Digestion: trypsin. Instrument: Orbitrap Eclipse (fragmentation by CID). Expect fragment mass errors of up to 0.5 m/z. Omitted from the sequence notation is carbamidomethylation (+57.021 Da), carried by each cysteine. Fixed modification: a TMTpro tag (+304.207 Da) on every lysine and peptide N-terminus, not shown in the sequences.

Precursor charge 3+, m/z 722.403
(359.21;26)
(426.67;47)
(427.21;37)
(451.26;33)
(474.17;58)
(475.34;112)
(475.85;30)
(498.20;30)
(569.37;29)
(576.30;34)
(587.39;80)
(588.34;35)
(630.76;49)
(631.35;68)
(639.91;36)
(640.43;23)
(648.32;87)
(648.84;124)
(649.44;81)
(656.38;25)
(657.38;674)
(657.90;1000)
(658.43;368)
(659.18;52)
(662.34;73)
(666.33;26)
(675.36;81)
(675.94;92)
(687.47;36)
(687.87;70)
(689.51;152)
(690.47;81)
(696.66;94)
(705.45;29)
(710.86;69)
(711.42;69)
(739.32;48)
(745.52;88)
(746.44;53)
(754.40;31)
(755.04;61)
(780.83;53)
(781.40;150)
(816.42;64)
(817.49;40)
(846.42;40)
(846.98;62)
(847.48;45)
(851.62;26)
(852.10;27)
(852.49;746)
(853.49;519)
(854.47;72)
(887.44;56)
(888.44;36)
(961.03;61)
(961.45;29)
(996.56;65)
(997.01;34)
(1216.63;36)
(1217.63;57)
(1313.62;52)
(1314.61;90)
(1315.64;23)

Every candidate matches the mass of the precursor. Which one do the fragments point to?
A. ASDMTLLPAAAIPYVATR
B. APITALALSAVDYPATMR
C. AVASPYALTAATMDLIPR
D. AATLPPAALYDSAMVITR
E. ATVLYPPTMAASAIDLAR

Answer: E
Series b and y, matched ions: 2 for A, 5 for B, 3 for C, 1 for D and 14 for E.

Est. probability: 99%
Ion assignments: 359.21 (y3); 475.34 (b6^2); 569.37 (y5-18); 587.39 (y5); 588.34 (y5+i); 639.91 (b9^2); 648.32 (y13-18^2); 657.38 (y13^2); 658.43 (y6); 675.36 (b10^2); 689.51 (b4); 690.47 (b4+i); 745.52 (y7); 746.44 (y7+i); 754.40 (b12^2); 781.40 (b13-18^2 or b13-17^2); 816.42 (y8); 817.49 (y8+i); 852.49 (b5); 853.49 (b5+i); 887.44 (y9); 888.44 (y9+i); 1216.63 (y12); 1313.62 (y13)